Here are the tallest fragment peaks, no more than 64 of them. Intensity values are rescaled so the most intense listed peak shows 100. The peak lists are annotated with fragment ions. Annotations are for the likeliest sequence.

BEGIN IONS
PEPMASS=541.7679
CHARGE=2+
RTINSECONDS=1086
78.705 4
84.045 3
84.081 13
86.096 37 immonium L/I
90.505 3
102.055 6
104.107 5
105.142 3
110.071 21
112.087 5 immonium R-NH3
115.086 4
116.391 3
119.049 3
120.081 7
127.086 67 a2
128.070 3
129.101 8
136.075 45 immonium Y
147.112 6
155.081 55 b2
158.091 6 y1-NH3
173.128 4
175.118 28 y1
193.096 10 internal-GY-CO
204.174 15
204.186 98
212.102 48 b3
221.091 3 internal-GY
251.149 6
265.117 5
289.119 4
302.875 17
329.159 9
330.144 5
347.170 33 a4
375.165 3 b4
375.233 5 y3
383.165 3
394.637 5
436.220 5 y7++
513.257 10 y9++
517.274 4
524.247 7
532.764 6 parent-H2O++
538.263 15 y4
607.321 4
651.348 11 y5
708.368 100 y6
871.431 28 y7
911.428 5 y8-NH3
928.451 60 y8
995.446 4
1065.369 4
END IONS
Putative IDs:
#1 GPGYGIM(diox)SIR	strong
Modified residues: dioxidation on M7
Chemical formula: C46H75N13O15S
Monoisotopic mass: 1081.5226 Da
Error: -1.3 ppm
Intensity explained: 67%
Cleavages seen: 8 of 9
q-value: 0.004
Protein match: 2-oxoisovalerate dehydrogenase subunit alpha (Bckdha, Q3U3J1)
Location: 289-298
Protein's organism: Mus musculus

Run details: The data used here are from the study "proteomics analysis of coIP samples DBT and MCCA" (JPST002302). The sample comes from Mus musculus. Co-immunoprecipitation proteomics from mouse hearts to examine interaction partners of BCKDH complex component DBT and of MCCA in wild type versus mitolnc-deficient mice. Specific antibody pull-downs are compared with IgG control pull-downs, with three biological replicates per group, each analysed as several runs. Recorded for this sample: genotype: wild type; treatment: anti-DBT antibody pull-down. Peptides were generated by digestion with trypsin. MS2 spectra: HCD, acquired on Q Exactive.